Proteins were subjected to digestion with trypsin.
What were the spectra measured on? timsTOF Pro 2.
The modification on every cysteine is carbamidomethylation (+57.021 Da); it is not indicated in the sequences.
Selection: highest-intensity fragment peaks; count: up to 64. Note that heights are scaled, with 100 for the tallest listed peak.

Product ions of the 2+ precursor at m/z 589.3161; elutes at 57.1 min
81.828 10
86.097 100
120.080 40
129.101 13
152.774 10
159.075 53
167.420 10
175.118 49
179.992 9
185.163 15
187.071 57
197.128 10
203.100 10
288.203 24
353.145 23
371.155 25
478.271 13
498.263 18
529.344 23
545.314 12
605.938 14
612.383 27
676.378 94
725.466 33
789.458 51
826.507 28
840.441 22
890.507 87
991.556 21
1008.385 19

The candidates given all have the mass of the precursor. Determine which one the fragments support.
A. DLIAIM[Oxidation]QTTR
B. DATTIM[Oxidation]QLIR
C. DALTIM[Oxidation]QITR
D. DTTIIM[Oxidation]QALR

Answer B: DATTIM[Oxidation]QLIR.

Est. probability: 99%
Explained peaks: 175.118 = y1, 288.203 = y2, 529.344 = y4, 676.378 = y5, 789.458 = y6, 890.507 = y7, 991.556 = y8, 187.071 = b2, 612.383 = y5-CH4SO, 725.466 = y6-CH4SO, 826.507 = y7-CH4SO, 371.155 = b4-H2O, 159.075 = a2, 203.100 = int(TT), 86.097 = immonium L/I